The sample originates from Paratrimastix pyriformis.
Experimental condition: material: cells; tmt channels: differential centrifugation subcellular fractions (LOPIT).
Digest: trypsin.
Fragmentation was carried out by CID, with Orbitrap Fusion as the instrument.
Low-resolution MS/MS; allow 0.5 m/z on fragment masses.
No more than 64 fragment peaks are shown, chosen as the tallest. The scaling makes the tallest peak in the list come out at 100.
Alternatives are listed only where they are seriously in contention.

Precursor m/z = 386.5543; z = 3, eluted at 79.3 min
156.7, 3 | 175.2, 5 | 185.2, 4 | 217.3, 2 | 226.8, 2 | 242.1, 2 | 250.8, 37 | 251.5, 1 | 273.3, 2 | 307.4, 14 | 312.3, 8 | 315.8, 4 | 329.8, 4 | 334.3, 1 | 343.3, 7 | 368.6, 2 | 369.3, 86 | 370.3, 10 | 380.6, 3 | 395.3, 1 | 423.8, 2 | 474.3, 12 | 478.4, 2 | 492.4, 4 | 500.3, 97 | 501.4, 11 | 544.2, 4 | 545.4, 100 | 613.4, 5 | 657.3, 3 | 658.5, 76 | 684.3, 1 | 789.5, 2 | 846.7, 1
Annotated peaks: 156.7 -> y2++; 175.2 -> y1; 185.2 -> y3++; 250.8 -> y4++; 307.4 -> y5++; 312.3 -> y2; 329.8 -> b4++; 343.3 -> b1; 369.3 -> y3; 370.3 -> y3 13C; 380.6 -> p-H2O+++; 474.3 -> b2; 492.4 -> b7++; 500.3 -> y4; 501.4 -> y4 13C; 545.4 -> b3; 613.4 -> y5; 658.5 -> b4; 789.5 -> b5
Shortlist:
1) (tmt)-LMAIMGHR - 0.99
Mods: a TMT 6/10/11-plex tag on the N-terminus
Elemental formula: C47[13C]4H89N14[15N]O11S2
Calculated mass: 1156.6412 Da
Explained intensity: 94%
Bond coverage: 7 of 7
Residues whose order the peaks leave open: none